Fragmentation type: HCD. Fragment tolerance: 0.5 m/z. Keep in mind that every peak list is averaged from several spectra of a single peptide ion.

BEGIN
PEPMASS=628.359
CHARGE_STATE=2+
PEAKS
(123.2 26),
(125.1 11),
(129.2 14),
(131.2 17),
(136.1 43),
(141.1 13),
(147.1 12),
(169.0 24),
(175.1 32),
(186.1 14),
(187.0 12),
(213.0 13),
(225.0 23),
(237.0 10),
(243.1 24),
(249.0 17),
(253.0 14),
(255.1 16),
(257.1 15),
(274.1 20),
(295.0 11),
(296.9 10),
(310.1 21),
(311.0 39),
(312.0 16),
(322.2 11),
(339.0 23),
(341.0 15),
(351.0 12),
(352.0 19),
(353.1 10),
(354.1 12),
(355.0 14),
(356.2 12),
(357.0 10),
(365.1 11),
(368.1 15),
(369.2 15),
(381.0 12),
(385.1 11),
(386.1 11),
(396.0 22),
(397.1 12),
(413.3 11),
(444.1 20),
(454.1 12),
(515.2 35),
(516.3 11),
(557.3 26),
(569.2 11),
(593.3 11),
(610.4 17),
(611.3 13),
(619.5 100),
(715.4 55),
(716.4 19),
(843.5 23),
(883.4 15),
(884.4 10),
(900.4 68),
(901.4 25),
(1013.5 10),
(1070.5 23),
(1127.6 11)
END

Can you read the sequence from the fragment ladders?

Neutral mass 1254.703 Da (precursor m/z 628.359, 2+).

y ladder as read from the C-terminus, with water plus a proton (19.018) as the base:
y1 175.1: +156.1 = R
y2 274.1: +99.0 = V
y4 444.1: +170.0 = perhaps A + V, or G + L/I (order unknown)
y5 515.2: +71.1 = A
y7 715.4: +200.2 = perhaps A + E, or C + P, or L/I + S, or T + V (order unknown)
y8 843.5: +128.1 = K/Q
y9 900.4: +56.9 = G
y10 1013.5: +113.1 = L/I
y11 1070.5: +57.0 = G
y12 1127.6: +57.1 = G
From the last y ion to the whole peptide (MH+): 128.1 = K/Q

b ions, from the N-terminus, starting at a proton (1.007):
b2 186.1: +185.1 = perhaps A + N, or G + K/Q (order unknown)
b3 243.1: +57.0 = G
b4 356.2: +113.1 = L/I

Combined: (K/Q)GGLG(K/Q)[200.2 Da]A[170.0 Da]VR. These steps give only the mass of each gap. Each L may be isoleucine.

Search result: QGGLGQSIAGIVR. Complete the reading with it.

200.2 Da is SI, whose residues add up to 200.116.
170.0 Da is GI, whose residues add up to 170.106.
Whole peptide: calculated 1254.704 Da, measured 1254.703.

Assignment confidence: 99%
Peak assignments: 175.1 (y1), 274.1 (y2), 444.1 (y4), 515.2 (y5), 715.4 (y7), 843.5 (y8), 900.4 (y9), 1013.5 (y10), 1070.5 (y11), 1127.6 (y12), 186.1 (b2), 243.1 (b3), 356.2 (b4), 257.1 (y2-NH3), 883.4 (y9-NH3), 169.0 (b2-NH3), 225.0 (b3-H2O), 339.0 (b4-NH3), 385.1 (a5), 619.5 (prec-H2O(2+)), 516.3 (y5 isotope), 716.4 (y7 isotope), 884.4 (y9-NH3 isotope), 901.4 (y9 isotope)